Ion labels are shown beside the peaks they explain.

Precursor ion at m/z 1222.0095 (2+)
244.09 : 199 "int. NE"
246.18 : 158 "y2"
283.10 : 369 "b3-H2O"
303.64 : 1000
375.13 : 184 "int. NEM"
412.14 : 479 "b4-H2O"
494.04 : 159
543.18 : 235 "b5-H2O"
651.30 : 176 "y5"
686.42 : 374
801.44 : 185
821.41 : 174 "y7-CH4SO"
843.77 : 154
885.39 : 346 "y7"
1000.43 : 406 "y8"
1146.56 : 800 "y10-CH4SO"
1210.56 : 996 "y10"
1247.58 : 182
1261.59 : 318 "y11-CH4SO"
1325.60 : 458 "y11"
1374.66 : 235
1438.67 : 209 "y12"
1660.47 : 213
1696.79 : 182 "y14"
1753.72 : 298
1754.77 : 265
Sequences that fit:
#1 EGNEMEGEELDPLDAYM(+15.99)EEVK (prob. 0.90)
Chemical formula: C101H155N23O43S2; Monoisotopic mass: 2442.0091 Da; Precursor mass error: -1.9 ppm; Intensity explained: 65%; Source protein: Probable ATP-dependent RNA helicase DDX46 (DDX46, Q7L014); Protein positions: 216-236; Taxon: Homo sapiens; Measured neutral mass: 2442.004 Da

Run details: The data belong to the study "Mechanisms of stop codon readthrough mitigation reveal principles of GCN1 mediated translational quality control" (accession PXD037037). The study covers Caenorhabditis elegans and Homo sapiens. The digestion used trypsin. MS2 spectra: HCD, acquired on Q Exactive HF.